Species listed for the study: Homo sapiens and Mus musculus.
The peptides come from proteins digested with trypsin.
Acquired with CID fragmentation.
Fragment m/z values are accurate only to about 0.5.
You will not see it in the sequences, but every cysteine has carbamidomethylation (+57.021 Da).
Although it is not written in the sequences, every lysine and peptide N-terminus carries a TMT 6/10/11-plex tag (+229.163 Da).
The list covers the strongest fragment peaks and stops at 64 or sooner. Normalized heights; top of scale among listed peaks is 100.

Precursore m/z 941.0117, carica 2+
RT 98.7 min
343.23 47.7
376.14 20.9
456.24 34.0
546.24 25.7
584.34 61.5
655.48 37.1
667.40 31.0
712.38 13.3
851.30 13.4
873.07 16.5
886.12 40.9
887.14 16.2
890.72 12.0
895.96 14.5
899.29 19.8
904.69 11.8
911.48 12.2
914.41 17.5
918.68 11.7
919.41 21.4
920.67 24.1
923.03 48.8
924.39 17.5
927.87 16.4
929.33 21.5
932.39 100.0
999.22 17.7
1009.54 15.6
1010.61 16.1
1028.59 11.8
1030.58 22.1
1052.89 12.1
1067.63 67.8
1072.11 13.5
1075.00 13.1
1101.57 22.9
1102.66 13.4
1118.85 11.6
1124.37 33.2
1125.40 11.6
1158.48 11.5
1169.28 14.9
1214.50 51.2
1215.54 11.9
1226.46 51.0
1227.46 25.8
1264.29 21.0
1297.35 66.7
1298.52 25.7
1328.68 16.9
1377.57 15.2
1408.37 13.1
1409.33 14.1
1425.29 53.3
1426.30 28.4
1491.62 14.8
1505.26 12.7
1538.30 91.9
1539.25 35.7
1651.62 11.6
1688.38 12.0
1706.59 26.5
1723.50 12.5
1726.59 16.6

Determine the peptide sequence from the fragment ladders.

Given a precursor m/z of 941.0117 and a charge of 2+, the neutral mass equals 1880.009 Da.

y ladder (C-terminus first), start = water + proton (19.018):
y? 667.40: +648.38 = residues not identified by this step
y? 851.30: +183.90 = perhaps A + L/I, or P + S (order unknown)
y? 1009.54: +158.24 = perhaps A + S, or G + T (order unknown)
y? 1169.28: +159.74 = C(+57.02)
y? 1226.46: +57.18 = G
y? 1297.35: +70.89 = A
y? 1425.29: +127.94 = Q
Gap from the last y ion to MH+: 455.73 = perhaps E + P, or L/I + L/I, after taking off the terminal +229.16 (order unknown)

b series from the N-terminal end, starting value H+ (1.007):
b1 343.23: +342.22 = L/I with the terminal +229.16
b2 456.24: +113.01 = L/I
b3 584.34: +128.10 = Q
b4 655.48: +71.14 = A
b5 712.38: +56.90 = G
b? 1030.58: +318.20 = residues not identified by this step
b? 1101.57: +70.99 = A
b? 1214.50: +112.93 = L/I
b? 1377.57: +163.07 = Y
Whole peptide (MH+, less water) minus the last b ion: 485.44 = perhaps K(+229.16) + Q (order unknown)

Together the steps give LLQAGC<158.24>ALY<485.44>, with each open stretch written as its mass. L is written for L/I.

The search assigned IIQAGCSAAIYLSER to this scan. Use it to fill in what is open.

- SA: calculated 158.069, observed 158.24
- LSER: calculated 485.260, observed 485.44
The whole peptide comes to 1880.003 Da, against 1880.009 measured.

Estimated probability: 99%
Interpreted peaks:
m/z 667.40: y5
m/z 851.30: y7
m/z 1009.54: y9
m/z 1169.28: y10
m/z 1226.46: y11
m/z 1297.35: y12
m/z 1425.29: y13
m/z 343.23: b1
m/z 456.24: b2
m/z 584.34: b3
m/z 655.48: b4
m/z 712.38: b5
m/z 1030.58: b8
m/z 1101.57: b9
m/z 1214.50: b10
m/z 1377.57: b11
m/z 932.39: precursor-H2O++
m/z 1102.66: b9 isotope
m/z 1215.54: b10 isotope
m/z 1227.46: y11 isotope
m/z 1298.52: y12 isotope
m/z 1426.30: y13 isotope